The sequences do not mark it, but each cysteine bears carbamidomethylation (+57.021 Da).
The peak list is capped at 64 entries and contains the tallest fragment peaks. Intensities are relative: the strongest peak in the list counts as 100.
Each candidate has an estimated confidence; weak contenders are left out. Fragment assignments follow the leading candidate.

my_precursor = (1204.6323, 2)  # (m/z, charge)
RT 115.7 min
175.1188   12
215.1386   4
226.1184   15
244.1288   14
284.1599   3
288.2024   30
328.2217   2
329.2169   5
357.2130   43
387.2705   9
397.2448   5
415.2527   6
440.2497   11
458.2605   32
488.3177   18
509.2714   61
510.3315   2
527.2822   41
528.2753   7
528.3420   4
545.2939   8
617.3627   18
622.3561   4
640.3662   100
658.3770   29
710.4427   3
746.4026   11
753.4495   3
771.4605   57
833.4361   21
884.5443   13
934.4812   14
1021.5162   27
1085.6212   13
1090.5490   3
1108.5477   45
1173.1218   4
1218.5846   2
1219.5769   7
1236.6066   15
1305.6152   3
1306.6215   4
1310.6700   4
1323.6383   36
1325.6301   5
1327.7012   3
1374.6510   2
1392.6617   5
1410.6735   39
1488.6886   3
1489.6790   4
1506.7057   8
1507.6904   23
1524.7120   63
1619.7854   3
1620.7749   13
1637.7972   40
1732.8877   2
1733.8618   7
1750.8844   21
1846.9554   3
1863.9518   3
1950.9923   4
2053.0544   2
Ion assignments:
- 175.1188: y1
- 288.2024: y2
- 387.2705: y3
- 488.3177: y4
- 617.3627: y5
- 746.4026: y6
- 833.4361: y7
- 934.4812: y8
- 1021.5162: y9
- 1108.5477: y10
- 1236.6066: y11
- 1323.6383: y12
- 1410.6735: y13
- 1524.7120: y14
- 1637.7972: y15
- 1750.8844: y16
- 1863.9518: y17
- 1950.9923: y18
- 244.1288: b2
- 357.2130: b3
- 458.2605: b4
- 545.2939: b5
- 658.3770: b6
- 771.4605: b7
- 884.5443: b8
- 1085.6212: b10
- 1218.5846: y11-H2O
- 1219.5769: y11-NH3
- 1306.6215: y12-NH3
- 1392.6617: y13-H2O
- 1506.7057: y14-H2O
- 1507.6904: y14-NH3
- 1619.7854: y15-H2O
- 1620.7749: y15-NH3
- 1733.8618: y16-NH3
- 226.1184: b2-H2O
- 440.2497: b4-H2O
- 527.2822: b5-H2O
- 640.3662: b6-H2O
- 753.4495: b7-H2O
- 329.2169: a3
- 215.1386: internal-LT
- 328.2217: internal-ILT
- 415.2527: internal-ILTS
Sequence: [Carbamyl]-SILTSLLLNSSQSSTSEETVLR (prob. 0.99)
Calculated mass: 2407.2442 Da
Mass error: +2.4 ppm
Matched intensity: 88%
Bonds covered: 20 of 21
Protein's organism: Homo sapiens
Order taken from the database: S1-I2

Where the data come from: The origin of the sample is Homo sapiens. Enzyme used for proteolysis: trypsin. MS/MS fragmentation: HCD.